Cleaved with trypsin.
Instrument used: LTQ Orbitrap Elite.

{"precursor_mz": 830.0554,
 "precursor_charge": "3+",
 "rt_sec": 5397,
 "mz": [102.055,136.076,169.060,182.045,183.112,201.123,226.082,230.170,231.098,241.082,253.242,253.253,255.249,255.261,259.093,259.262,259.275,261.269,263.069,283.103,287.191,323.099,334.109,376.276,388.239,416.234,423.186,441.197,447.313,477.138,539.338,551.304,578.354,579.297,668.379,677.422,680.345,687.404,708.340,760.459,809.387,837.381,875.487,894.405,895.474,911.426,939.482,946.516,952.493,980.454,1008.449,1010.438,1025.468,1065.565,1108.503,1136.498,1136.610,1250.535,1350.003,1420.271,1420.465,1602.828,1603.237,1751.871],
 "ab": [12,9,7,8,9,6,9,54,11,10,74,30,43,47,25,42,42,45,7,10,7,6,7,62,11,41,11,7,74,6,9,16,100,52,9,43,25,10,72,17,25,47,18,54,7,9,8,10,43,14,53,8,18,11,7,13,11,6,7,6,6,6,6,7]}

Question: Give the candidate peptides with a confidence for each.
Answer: [TMT6plex]-GEYEEGNQNNNADM[Oxidation]VMAK[TMT6plex]
Confidence: firm

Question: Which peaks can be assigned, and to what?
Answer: 102.055 immonium E, 136.076 immonium Y, 230.170 intact tag, 231.098 int. EE-CO, 241.082 int. EE-H2O, 259.093 int. EE, 263.069 int. DM[Oxidation], 287.191 b(1), 334.109 int. ADM[Oxidation], 376.276 y(1), 388.239 a(2), 416.234 b(2), 447.313 y(2), 551.304 a(3), 578.354 y(3), 579.297 b(3), 677.422 y(4), 680.345 a(4), 708.340 b(4), 760.459 y(5)-CH4SO, 809.387 a(5), 837.381 b(5), 875.487 y(6)-CH4SO, 894.405 b(6), 939.482 y(6), 980.454 a(7), 1008.449 b(7), 1136.498 b(8)

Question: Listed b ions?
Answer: b1, b2, b3, b4, b5, b6, b7 and b8.